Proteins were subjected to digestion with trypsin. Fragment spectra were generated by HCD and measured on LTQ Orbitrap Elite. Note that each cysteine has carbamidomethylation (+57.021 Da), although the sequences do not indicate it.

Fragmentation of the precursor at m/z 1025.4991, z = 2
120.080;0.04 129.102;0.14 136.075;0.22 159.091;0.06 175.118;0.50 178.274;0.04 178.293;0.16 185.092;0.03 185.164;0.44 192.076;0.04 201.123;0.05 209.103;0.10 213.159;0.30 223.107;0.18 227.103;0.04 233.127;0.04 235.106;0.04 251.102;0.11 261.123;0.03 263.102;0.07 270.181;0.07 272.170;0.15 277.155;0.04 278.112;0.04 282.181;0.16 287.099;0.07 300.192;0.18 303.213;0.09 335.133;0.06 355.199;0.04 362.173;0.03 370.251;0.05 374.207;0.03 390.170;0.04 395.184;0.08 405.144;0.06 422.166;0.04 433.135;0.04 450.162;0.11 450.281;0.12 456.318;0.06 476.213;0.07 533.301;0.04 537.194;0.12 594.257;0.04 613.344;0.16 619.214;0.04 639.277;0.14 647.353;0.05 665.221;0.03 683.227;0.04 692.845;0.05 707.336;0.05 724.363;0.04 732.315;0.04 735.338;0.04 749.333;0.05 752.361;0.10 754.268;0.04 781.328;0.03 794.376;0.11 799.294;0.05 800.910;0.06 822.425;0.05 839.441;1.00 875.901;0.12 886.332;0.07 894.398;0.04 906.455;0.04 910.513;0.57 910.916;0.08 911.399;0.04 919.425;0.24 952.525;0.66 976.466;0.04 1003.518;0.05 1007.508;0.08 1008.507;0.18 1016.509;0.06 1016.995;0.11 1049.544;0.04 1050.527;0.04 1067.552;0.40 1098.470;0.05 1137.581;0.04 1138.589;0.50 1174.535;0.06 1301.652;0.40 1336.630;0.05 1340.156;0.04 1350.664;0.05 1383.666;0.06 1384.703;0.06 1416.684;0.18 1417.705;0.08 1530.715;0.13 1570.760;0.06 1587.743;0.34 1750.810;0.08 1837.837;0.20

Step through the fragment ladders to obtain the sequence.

The precursor sits at m/z 1025.4991 with charge 2+, so the neutral mass is 2048.984 Da.

The y series goes from the C-terminus, and its starting value is water plus a proton (19.018):
y1 175.118: +156.100 = R
y2 303.213: +128.095 = K
y3 450.281: +147.068 = F
y4 613.344: +163.063 = Y
y6 839.441: +226.097 = a gap that may be E + P (this step gives no order)
y7 952.525: +113.084 = L/I
y8 1067.552: +115.027 = D
y9 1138.589: +71.037 = A
y10 1301.652: +163.063 = Y
y11 1416.684: +115.032 = D
y12 1530.715: +114.031 = N
y13 1587.743: +57.028 = G
y14 1750.810: +163.067 = Y
y15 1837.837: +87.027 = S
Between the last y ion and the whole peptide (MH+): 212.15 = a gap that may be L/I + V (this step gives no order)

b ladder, read from the N-terminal end, beginning with a proton (1.007):
b2 213.159: +212.152 = a gap that may be L/I + V (this step gives no order)
b3 300.192: +87.033 = S
b 1098.470: +798.278 = a gap of unknown composition

Sequence with mass gaps: (212.152 Da)SYGNDYADL(226.097 Da)YFKR. L stands for leucine or isoleucine, which have the same mass.

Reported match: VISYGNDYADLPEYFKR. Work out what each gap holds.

212.152 = VI (calculated 212.152)
226.097 = PE (calculated 226.095)
Its calculated mass is 2048.984 Da, and the precursor gives 2048.984.

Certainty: almost certain, 99%
Peak identities: 175.118 y1, 303.213 y2, 450.281 y3, 613.344 y4, 839.441 y6, 952.525 y7, 1067.552 y8, 1138.589 y9, 1301.652 y10, 1416.684 y11, 1530.715 y12, 1587.743 y13, 794.376 y13(2+), 1750.810 y14, 875.901 y14(2+), 1837.837 y15, 919.425 y15(2+), 213.159 b2, 300.192 b3, 1098.470 b10, 822.425 y6-NH3, 1049.544 y8-H2O, 1050.527 y8-NH3, 910.916 y15-NH3(2+), 282.181 b3-H2O, 732.315 b7-NH3, 894.398 b8-H2O, 185.164 a2, 1016.509 precursor-H2O(2+), 1016.995 precursor-NH3(2+), 201.123 internal IS, 223.107 internal SY-CO, 227.103 internal PE, 235.106 internal YA, 251.102 internal SY, 287.099 internal GND, 335.133 internal YGN, 422.166 internal SYGN, 450.162 internal YGND, 120.080 Imm-F, 136.075 Imm-Y